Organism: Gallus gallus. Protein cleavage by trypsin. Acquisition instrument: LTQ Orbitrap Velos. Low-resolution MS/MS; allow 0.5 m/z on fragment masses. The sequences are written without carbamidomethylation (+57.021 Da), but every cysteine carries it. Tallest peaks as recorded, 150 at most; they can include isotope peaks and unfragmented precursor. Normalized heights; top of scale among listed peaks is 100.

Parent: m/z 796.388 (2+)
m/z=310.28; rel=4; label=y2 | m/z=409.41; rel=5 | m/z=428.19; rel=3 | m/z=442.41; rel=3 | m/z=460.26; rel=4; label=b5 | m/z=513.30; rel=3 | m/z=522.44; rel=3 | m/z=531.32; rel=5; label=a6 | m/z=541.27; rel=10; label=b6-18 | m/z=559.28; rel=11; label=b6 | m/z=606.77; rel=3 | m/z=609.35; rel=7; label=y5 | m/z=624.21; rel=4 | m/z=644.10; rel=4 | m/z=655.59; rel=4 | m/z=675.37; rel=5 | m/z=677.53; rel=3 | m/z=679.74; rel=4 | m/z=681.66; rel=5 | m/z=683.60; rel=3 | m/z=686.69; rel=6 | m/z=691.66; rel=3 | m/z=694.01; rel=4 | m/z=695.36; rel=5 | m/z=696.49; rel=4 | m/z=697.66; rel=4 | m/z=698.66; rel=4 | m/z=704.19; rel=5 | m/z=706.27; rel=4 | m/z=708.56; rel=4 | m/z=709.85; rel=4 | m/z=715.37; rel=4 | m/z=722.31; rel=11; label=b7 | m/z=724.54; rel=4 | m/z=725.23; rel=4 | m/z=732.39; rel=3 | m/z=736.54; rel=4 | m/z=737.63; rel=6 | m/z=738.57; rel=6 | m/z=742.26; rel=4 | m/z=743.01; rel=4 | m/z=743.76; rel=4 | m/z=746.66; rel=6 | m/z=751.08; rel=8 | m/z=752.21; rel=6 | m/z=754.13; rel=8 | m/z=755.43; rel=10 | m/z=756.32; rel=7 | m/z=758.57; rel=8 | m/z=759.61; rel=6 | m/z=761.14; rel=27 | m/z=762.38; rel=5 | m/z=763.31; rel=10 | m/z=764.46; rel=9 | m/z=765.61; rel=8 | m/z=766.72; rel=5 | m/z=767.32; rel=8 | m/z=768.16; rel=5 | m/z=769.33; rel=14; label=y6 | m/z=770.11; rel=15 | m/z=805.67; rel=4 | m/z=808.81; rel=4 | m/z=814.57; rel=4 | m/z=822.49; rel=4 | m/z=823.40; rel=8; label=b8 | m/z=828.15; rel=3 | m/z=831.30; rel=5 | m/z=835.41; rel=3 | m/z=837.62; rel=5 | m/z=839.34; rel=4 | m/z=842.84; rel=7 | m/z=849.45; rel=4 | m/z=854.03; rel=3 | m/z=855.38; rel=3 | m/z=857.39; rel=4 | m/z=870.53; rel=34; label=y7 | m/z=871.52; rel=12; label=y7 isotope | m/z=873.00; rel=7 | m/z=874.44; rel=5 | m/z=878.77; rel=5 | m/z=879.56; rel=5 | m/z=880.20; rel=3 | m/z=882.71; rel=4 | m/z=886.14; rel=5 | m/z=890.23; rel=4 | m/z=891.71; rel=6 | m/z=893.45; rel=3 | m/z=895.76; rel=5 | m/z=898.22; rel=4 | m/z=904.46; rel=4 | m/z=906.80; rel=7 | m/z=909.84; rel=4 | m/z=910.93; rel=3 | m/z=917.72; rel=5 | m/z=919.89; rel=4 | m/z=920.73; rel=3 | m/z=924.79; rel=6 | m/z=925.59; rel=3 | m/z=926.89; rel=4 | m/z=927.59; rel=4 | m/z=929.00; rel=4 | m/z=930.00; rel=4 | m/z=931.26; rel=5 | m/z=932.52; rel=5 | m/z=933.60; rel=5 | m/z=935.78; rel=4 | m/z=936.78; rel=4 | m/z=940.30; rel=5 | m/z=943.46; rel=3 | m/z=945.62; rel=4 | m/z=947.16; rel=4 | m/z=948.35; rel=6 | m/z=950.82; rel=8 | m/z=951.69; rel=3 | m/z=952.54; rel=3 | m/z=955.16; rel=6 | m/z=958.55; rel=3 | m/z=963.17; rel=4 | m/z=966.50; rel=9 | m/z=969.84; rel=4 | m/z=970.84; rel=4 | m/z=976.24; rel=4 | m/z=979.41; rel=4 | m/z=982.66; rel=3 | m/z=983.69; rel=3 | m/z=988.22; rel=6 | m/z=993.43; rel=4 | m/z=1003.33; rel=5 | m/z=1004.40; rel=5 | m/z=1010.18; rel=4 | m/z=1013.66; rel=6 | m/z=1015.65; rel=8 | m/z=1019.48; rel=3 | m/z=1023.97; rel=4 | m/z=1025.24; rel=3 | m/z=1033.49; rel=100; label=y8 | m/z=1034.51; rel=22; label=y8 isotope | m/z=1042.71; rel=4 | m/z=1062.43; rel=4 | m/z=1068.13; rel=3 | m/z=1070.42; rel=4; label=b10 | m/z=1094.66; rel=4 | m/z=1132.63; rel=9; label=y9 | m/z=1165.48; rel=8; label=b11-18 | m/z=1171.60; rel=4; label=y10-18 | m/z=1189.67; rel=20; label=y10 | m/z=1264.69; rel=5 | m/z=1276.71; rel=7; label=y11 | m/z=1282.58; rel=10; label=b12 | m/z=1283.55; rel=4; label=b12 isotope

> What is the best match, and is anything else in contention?
SDLSGVYTCSLVYK (secure, 99%)

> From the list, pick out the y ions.
y2, y5, y6, y7, y8, y9, y10 and y11.

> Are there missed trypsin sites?
No missed sites.

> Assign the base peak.
mz=1033.49; ion=y8; description=the last 8 residues (YTCSLVYK), charge 1+

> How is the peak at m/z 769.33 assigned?
Ion: y6. m/z: 769.33. Corresponds to the last 6 residues (CSLVYK), charge 1+.